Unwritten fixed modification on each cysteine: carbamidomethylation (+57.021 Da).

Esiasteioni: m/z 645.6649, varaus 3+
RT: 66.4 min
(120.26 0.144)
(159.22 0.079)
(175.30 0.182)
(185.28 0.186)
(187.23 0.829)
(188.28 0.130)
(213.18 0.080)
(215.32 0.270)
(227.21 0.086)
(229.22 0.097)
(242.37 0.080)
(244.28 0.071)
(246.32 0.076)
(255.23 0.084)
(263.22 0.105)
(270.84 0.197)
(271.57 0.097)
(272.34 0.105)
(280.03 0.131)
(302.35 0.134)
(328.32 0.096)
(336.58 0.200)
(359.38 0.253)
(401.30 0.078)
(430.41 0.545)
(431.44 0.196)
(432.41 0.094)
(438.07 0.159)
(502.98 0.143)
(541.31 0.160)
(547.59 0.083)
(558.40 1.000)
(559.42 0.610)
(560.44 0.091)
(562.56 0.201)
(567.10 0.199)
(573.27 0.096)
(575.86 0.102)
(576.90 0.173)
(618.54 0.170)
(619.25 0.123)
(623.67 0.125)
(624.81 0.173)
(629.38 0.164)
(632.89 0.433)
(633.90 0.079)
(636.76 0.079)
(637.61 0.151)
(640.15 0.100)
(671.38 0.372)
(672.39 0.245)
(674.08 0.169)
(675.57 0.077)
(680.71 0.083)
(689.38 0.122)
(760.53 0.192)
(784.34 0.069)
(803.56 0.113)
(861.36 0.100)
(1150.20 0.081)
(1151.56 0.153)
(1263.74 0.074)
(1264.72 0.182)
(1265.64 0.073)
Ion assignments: 175.30 y1 +R; 272.34 y2 +P; 359.38 y3 +S; 430.41 y4 +A; 558.40 y5 +Q; 280.03 y5^2; 671.38 y6 +I; 336.58 y6^2; 215.32 b2 +TL; 438.07 b7^2; 575.86 b9^2 +EF; 1263.74 b10 +L; 567.10 b9-H2O^2; 623.67 b10-H2O^2; 187.23 a2; 302.35 a3; 120.26 F immonium; 159.22 W immonium; 431.44 y4 iso1
Proposed sequence: TLDSWRDEFLIQASPR isolated at M+1 (doubtful); TLDSWR[+0.9840]DEFLIQASPR (doubtful)
The 1 Da shift has two readings: isotope or deamidation.

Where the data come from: The biological material was derived from Mus musculus. The study profiles the retinal proteome of three inherited retinal degeneration mouse models (rd10, RhoP23H/WT and Rpe65 knockout) against age- and sex-matched wild-type mice to find shared disease pathways and drug targets in retinitis pigmentosa. Cohorts were raised at two institutions and measured in three facilities with data-dependent or data-independent acquisition. The runs here are P23H heterozygous retinas from one data-dependent acquisition cohort. Proteins were digested with trypsin. Instrument: Orbitrap Fusion Lumos; fragmentation: HCD. Fragments were measured at unit resolution, so match them within 0.5 m/z.